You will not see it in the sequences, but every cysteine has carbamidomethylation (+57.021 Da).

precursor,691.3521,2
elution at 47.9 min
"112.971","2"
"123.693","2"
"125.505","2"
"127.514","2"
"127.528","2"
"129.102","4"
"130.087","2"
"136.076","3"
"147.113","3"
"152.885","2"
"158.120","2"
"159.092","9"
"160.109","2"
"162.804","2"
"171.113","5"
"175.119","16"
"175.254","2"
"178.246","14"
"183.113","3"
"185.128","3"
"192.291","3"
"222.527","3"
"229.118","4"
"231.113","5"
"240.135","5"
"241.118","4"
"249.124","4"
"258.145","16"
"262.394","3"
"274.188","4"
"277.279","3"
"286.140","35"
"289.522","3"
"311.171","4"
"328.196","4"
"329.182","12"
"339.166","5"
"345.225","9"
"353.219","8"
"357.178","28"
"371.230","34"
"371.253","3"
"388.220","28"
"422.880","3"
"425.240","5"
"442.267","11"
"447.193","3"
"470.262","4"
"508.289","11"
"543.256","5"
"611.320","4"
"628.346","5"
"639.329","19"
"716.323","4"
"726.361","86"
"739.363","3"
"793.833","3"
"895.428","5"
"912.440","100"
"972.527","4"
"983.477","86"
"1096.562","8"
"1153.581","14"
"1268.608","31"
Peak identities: [(136.076, "Imm-Y"), (159.092, "Imm-W"), (171.113, "internal GL"), (175.119, "y1"), (185.128, "internal LA"), (229.118, "b2"), (258.145, "a3"), (274.188, "y2"), (286.140, "b3"), (328.196, "y3-NH3"), (345.225, "y3"), (357.178, "internal N(deam)GLA"), (442.267, "a5"), (470.262, "b5"), (508.289, "y4"), (639.329, "y5"), (726.361, "y6"), (912.440, "y7"), (983.477, "y8"), (1096.562, "y9"), (1153.581, "y10"), (1268.608, "y11")]
Likeliest peptide: LN(deam)GLAWSMYAVR [99%]
PTMs: deamidation on N2 | Precursor mass error: +2.6 ppm | Bonds covered: 11 of 11 | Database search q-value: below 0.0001 | Precursor neutral mass: 1380.690 Da

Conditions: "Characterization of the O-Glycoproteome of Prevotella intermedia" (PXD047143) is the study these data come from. Sample origin: Prevotella intermedia ATCC 25611 = DSM 20706. Recorded for this sample: strain: ATCC 25611. Cleavage enzyme: trypsin. For these measurements the instrument was Orbitrap Fusion Lumos.